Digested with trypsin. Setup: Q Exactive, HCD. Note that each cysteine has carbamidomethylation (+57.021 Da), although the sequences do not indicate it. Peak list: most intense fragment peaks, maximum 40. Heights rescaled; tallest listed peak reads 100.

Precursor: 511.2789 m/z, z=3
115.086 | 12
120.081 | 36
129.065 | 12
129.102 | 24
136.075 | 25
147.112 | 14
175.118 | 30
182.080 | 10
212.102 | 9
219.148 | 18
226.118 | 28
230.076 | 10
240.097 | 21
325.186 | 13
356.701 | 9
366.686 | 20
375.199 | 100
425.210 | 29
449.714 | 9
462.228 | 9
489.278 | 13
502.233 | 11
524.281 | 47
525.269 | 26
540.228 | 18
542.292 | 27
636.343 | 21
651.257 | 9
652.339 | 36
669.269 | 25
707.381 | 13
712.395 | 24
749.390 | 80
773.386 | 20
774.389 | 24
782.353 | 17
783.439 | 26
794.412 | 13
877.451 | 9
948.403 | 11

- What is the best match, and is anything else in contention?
  1. KVEANIGAPQVSYR | 0.99

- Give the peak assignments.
  129.065 = int(GA); 136.075 = Y immonium; 175.118 = y1; 226.118 = int(PQ); 325.186 = int(PQV); 356.701 = b7++; 366.686 = y6-NH3++; 375.199 = y6++; 425.210 = y3; 524.281 = y4; 525.269 = b5-NH3; 542.292 = b5; 652.339 = y5; 712.395 = b7; 749.390 = y6; 783.439 = b8; 877.451 = y8